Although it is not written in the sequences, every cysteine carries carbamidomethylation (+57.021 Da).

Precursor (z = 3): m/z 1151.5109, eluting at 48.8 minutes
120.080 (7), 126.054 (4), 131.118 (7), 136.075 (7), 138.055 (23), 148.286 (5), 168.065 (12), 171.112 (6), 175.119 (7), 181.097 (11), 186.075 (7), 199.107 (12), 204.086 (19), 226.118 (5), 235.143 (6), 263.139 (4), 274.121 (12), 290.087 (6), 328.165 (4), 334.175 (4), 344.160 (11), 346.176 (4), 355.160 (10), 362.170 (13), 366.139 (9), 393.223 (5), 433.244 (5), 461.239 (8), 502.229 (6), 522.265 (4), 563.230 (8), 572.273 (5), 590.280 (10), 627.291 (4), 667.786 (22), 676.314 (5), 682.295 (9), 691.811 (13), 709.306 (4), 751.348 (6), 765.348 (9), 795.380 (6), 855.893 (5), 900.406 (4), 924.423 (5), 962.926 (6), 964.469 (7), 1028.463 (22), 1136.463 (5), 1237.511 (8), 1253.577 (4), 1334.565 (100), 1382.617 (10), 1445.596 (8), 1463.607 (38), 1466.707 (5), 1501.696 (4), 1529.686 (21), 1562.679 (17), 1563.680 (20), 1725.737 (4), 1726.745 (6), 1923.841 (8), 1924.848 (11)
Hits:
  LCM[Oxidation]AALSHQPQEFPTYVEPTN[Ammonia-loss]DEICEAFR	75%
What each peak is: imm F = 120.080, imm Y = 136.075, PT-28 internal = 171.112, y1 = 175.119, PT-18 internal = 181.097, PT internal = 199.107, QP internal = 226.118, YV-28 internal = 235.143, YV internal = 263.139, b2 = 274.121, FPT-18 internal = 328.165, PTY-18 internal = 344.160, FPT internal = 346.176, PQE internal = 355.160, PTY internal = 362.170, y3 = 393.223, PTYV internal = 461.239, PQEF internal = 502.229, y4 = 522.265, b5 = 563.230, PTYVE internal = 590.280, b11(2+) = 627.291, y11(2+) = 667.786, b6 = 676.314, y5 = 682.295, b12(2+) = 691.811, b13(2+) = 765.348, y6 = 795.380, b8 = 900.406, y7 = 924.423, b9-64 = 964.469, b9 = 1028.463, y9 = 1136.463, y10 = 1237.511, b11 = 1253.577, y11 = 1334.565, b12 = 1382.617, y12-18 = 1445.596, y12 = 1463.607, a13 = 1501.696, b13 = 1529.686, y13 = 1562.679, y13 iso1 = 1563.680, y14 = 1725.737, y14 iso1 = 1726.745, y16 = 1923.841, y16 iso1 = 1924.848

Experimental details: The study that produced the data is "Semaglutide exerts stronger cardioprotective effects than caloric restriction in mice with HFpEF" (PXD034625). This one is from Mus musculus. Conditions of this sample: material: blood plasma. Enzyme used for proteolysis: trypsin. Fragmentation type: HCD.